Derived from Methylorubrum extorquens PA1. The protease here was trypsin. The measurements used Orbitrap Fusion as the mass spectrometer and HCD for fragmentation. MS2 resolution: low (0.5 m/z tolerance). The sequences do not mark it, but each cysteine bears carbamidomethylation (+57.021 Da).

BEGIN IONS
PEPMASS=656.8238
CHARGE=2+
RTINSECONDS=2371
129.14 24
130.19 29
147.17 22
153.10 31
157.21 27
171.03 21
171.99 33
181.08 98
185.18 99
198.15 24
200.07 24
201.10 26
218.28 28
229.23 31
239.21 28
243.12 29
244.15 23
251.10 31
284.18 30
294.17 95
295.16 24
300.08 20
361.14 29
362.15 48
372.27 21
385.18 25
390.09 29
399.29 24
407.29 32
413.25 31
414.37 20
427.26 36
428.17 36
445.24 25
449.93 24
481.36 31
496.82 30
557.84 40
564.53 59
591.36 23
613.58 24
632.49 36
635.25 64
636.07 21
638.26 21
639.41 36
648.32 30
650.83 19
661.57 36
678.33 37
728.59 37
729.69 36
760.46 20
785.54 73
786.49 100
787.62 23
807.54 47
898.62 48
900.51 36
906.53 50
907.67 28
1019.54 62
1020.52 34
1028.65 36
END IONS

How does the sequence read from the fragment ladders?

The 2+ precursor ion, m/z 656.8238, has neutral mass 1311.633 Da.

y fragments, read from the C-terminus, starting with one water and one proton (19.018):
y1 147.17: +128.15 = K/Q
y2 218.28: +71.11 = A
y(n) 591.36: +373.08 = residues not identified by this step
y(n) 678.33: +86.97 = S
y(n) 807.54: +129.21 = E
y(n) 906.53: +98.99 = V
y(n) 1019.54: +113.01 = L/I
Going from the last y ion to the whole peptide (MH+): 293.10 = tentatively H + R, order unknown

b ions: N-terminus first, starting mass one proton (1.007):
b(n) 181.08: +180.07 = residues not identified by this step
b(n) 294.17: +113.09 = L/I
b(n) 407.29: +113.12 = L/I

Reading, N- to C-terminus: <gap 180.07>LLVES<gap 373.08>A(K/Q) (unresolved stretches are given as masses). I and L are not distinguished.

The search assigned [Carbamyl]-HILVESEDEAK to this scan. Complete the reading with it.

- [Carbamyl]-H: calculated 180.065, observed 180.07
- EDE: calculated 373.112, observed 373.08
Peptide mass: 1311.631 Da (calculated).

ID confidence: 0.90
Peak labels:
ion	m/z
b1	181.08
b2	294.17
y9	1019.54
y8	906.53
y7	807.54
y6	678.33
y9 isotope	1020.52
b3	407.29
a1	153.10
y1-NH3	130.19
y8 isotope	907.67
y2	218.28
y2-NH3	201.10
y4-NH3	445.24
y2-H2O	200.07
y1-H2O	129.14
y5	591.36
y1	147.17